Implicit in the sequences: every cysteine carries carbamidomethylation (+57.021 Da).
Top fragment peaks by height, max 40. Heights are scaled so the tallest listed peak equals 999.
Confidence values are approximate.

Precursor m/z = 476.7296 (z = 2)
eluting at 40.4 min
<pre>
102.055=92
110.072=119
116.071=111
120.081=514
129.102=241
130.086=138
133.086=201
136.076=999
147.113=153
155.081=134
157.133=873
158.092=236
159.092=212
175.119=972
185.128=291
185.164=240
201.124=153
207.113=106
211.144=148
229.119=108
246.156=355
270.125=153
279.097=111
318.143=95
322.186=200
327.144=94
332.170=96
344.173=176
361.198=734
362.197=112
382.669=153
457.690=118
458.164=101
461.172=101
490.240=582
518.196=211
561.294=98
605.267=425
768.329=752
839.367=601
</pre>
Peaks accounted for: 175.119 [y1] | 361.198 [y2] | 490.240 [y3] | 605.267 [y4] | 768.329 [y5] | 839.367 [y6] | 185.128 [b2] | 158.092 [y1-NH3] | 344.173 [y2-NH3] | 157.133 [a2] | 279.097 [internal YD] | 102.055 [immonium E] | 136.076 [immonium Y] | 159.092 [immonium W]
ID: LAYDEWR
Match confidence: 0.99
Modified residues: none
Formula: C44H61N11O13
Theoretical neutral mass: 951.4450 Da
Precursor error: -0.4 ppm
Matched intensity: 62%
Cleavages seen: 6 of 6
Protein's organism: Phaeodactylum tricornutum
Observed mass: 951.445 Da

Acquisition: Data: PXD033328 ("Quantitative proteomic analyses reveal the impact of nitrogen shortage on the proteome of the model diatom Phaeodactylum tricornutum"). Material from Phaeodactylum tricornutum was analysed. Proteins were proteolysed with trypsin. The mass spectrometer used was Q Exactive HF, with HCD as the fragmentation method.